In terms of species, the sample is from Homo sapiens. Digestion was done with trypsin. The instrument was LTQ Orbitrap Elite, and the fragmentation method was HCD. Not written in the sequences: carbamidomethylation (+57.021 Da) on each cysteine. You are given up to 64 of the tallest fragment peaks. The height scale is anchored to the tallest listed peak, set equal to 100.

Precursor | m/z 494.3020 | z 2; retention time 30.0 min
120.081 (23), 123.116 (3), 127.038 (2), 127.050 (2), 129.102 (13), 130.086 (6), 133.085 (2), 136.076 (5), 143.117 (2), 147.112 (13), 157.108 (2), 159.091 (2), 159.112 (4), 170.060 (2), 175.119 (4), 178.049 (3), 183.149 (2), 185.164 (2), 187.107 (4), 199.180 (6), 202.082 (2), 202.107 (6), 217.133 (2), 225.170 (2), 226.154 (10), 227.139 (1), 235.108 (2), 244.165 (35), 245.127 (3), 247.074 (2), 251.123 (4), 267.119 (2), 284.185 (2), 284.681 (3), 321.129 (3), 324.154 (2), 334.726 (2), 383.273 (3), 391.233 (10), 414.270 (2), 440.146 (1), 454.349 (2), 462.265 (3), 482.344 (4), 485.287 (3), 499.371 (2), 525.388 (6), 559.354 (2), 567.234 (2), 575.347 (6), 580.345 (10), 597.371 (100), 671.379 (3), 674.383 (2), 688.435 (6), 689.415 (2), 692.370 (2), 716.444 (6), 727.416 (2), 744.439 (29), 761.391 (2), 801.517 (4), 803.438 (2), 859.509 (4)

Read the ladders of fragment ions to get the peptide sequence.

The precursor's neutral mass is 986.589 Da, given m/z 494.3020 and charge 2+.

Start at 19.018 (water plus a proton) and follow the y series from the C-terminus:
y1 147.112: +128.094 = K
y2 244.165: +97.053 = P
y3 391.233: +147.068 = F
Last y ion to MH+: 596.36 = a gap that this step does not resolve

Series: b; read from: N-terminus; start: a proton (1.007):
b? 383.273: +382.266 = a gap that this step does not resolve
b? 482.344: +99.071 = V
b? 597.371: +115.027 = D
b? 744.439: +147.068 = F
End of the b ladder to MH+ - H2O: 225.15 = perhaps K + P (order unknown)

Together the steps give <382.266>VDFPK, with each open stretch written as its mass.

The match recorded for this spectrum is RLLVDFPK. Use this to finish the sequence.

RLL weighs 382.269, for the gap of 382.266.
Whole peptide: calculated 986.591 Da, measured 986.589.

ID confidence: 0.99
Annotated peaks: F immonium 120.081 | y1-18 129.102 | y1-17 130.086 | y1 147.112 | int(FP-28) 217.133 | y2-18 226.154 | y2-17 227.139 | y2 244.165 | int(FP) 245.127 | b3 383.273 | y3 391.233 | a4 454.349 | b4 482.344 | b5-17 580.345 | b5 597.371 | a6 716.444 | b6-17 727.416 | b6 744.439